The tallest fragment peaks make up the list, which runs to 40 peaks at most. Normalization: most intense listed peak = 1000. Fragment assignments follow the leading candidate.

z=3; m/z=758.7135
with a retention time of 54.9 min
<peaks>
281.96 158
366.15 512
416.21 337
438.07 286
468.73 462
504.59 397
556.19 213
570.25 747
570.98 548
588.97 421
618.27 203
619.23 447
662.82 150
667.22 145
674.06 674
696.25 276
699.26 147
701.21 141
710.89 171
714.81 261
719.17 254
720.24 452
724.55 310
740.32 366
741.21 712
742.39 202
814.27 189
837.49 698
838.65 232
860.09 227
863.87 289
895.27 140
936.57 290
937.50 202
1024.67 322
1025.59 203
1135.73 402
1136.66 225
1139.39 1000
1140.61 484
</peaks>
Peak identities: 504.59 (b10^2) | 556.19 (b5) | 570.25 (y9^2) | 667.22 (y5) | 719.17 (y12^2) | 724.55 (b7) | 814.27 (y6) | 837.49 (b8) | 838.65 (b8 iso1) | 860.09 (y15^2 or b16-18^2) | 895.27 (y16^2 or y7-18) | 936.57 (b9) | 937.50 (b9 iso1) | 1024.67 (y18^2) | 1135.73 (b11) | 1136.66 (b11 iso1) | 1139.39 (y9)
Plausible peptides:
1) IIEEAPAIVAQPEVFEDM[Oxidation]EK (90%)
Modified residues: oxidation on M18; Chemical formula: C101H160N22O35S; Measured neutral mass: 2273.119 Da; Residues whose order the peaks leave open: E3-A5, P6-A7, P12-V14, E16-K20

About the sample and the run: Formaldehyde-crosslinked nuclear extracts from 12-24 h embryos; tandem IgG and streptavidin affinity purification of tagged baits; on-bead trypsin digestion; C18 StageTip desalting; LC-MS/MS on Orbitrap Velos Pro, Elite or Exploris 480. The sample: organism: Drosophila melanogaster; material: embryo nuclear extract; time: 12 to 24 h embryos; treatment: bait Pcl; genotype: BioTAP-tagged transgenic line; method: BioTAP-XL affinity purification. Digestion: trypsin. Fragmentation = CID. Fragments were measured at unit resolution, so match them within 0.5 m/z.